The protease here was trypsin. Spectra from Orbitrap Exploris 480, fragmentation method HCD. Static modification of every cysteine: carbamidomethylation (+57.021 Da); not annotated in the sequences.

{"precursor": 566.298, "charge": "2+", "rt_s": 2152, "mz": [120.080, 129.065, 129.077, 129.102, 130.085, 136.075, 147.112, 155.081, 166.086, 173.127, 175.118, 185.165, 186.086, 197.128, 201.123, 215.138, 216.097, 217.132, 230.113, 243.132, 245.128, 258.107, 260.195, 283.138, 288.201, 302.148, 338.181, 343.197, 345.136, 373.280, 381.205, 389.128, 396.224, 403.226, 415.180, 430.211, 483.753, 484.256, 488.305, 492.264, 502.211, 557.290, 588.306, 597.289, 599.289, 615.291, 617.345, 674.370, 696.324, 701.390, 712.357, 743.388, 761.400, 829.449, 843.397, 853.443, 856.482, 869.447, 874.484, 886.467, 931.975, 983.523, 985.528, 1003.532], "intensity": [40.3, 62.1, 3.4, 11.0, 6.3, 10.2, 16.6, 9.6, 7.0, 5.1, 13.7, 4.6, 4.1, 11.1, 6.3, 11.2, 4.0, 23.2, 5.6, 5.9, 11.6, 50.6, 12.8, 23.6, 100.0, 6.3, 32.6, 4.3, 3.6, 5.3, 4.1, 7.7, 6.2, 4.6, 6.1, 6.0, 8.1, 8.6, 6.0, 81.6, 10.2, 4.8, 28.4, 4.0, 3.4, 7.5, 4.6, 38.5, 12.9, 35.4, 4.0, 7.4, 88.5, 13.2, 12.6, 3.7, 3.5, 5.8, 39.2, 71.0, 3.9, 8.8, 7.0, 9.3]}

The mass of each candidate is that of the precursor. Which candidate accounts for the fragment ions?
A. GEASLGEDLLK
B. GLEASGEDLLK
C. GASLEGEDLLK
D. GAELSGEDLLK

Result: D, GAELSGEDLLK.

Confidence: almost certain
Ion assignments: {"b2": 129.065, "y1-H2O": 129.102, "y1-NH3": 130.085, "y1": 147.112, "a3": 230.113, "b3": 258.107, "y2": 260.195, "y3": 373.280, "y7++": 381.205, "int(SGED)": 389.128, "int(GEDL)": 415.180, "y4": 488.305, "p-H2O++": 557.290, "y5": 617.345, "y6": 674.370, "y7-H2O": 743.388, "y7": 761.400, "y8-H2O": 856.482, "y8": 874.484, "y9": 1003.532}